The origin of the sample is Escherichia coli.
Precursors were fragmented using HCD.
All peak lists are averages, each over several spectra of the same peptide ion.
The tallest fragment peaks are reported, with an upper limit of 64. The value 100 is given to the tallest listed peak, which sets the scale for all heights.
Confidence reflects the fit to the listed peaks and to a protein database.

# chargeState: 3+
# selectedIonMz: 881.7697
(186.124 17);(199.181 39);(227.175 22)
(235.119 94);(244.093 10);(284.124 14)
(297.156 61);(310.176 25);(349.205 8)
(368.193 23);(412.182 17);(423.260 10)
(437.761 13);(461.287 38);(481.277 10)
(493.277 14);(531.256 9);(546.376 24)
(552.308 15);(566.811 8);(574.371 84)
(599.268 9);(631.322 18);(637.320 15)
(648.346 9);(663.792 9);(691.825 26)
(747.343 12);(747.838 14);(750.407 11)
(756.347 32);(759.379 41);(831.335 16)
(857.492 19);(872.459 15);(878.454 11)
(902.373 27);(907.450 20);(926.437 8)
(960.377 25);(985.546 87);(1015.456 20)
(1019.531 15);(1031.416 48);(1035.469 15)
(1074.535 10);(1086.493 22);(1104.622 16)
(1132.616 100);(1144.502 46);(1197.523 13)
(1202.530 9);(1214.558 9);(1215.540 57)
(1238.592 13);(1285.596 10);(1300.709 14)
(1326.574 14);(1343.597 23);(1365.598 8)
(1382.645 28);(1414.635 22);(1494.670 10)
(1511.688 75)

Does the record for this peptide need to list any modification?
Yes, as follows: glutathionylation on C17.

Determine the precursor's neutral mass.
Taking the proton mass 1.00728 off the m/z and then multiplying by 3 gives 2642.287 Da.

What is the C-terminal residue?
K = lysine.

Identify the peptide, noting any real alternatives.
* LLPHIPADQFPAQALAC[Glutathione]ELYK: almost certain

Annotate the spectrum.
310.176 y2, 423.260 y3, 552.308 y4, 960.377 y5, 1031.416 y6, 1144.502 y7, 1215.540 y8, 1343.597 y9, 1414.635 y10, 1511.688 y11, 756.347 y11++, 1035.469 y16++, 227.175 b2, 461.287 b4, 574.371 b5, 857.492 b8, 985.546 b9, 493.277 b9++, 1132.616 b10, 566.811 b10++, 1300.709 b12, 750.407 b14++, 1197.523 y8-H2O, 599.268 y8-H2O++, 1326.574 y9-NH3, 663.792 y9-NH3++, 1494.670 y11-NH3, 747.343 y11-H2O++, 747.838 y11-NH3++, 199.181 a2, 546.376 a5, 1104.622 a10, 235.119 internal-PH, 244.093 internal-DQ, 284.124 internal-PAD, 297.156 internal-PAQ, 368.193 internal-PAQA, 412.182 internal-PADQ, 481.277 internal-PAQAL, 631.322 internal-PHIPAD

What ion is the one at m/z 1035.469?
The peak at m/z 1035.469 comes from y16++, that is, the last 16 residues (PADQFPAQALACELYK), charge 2+.

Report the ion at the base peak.
Ion b10 is the peak at m/z 1132.616: the first 10 residues (LLPHIPADQF), charge 1+.

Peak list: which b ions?
b2, b4, b5, b8, b9, b10, b12 and b14.

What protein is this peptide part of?
Tryptophanase (tnaA, P0A853), residues 367 to 387.